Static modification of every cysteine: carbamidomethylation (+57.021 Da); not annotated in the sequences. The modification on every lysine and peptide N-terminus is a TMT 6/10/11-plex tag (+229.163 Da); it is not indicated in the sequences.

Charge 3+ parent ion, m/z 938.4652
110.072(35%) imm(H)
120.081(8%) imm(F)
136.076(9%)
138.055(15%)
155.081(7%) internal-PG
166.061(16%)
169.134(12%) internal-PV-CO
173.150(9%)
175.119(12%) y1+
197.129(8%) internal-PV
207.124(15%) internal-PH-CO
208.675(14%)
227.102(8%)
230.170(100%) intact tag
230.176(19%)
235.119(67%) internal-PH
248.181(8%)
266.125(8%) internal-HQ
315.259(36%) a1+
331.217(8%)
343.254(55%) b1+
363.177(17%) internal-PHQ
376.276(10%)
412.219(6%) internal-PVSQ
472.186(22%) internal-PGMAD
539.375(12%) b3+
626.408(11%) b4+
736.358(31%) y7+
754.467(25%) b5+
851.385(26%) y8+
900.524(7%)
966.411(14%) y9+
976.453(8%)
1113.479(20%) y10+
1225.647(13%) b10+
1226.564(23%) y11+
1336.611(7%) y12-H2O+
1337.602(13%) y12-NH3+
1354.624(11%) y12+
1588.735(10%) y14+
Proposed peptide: IPVSQPGMADPHQLFDDTSSAQSR [99%]
Modifications: only the fixed ones; Cleavages seen: 12 of 23; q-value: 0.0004; Residues whose order the peaks leave open: P2-V3, P6-D10, P11-H12, T18-S23

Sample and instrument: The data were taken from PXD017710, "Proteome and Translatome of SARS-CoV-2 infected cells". The sample was sourced from Homo sapiens. Recorded for this sample: run type: fraction series; material: cells; fraction: 4. Proteins were cut into peptides with trypsin. Instrument: Q Exactive HF, HCD.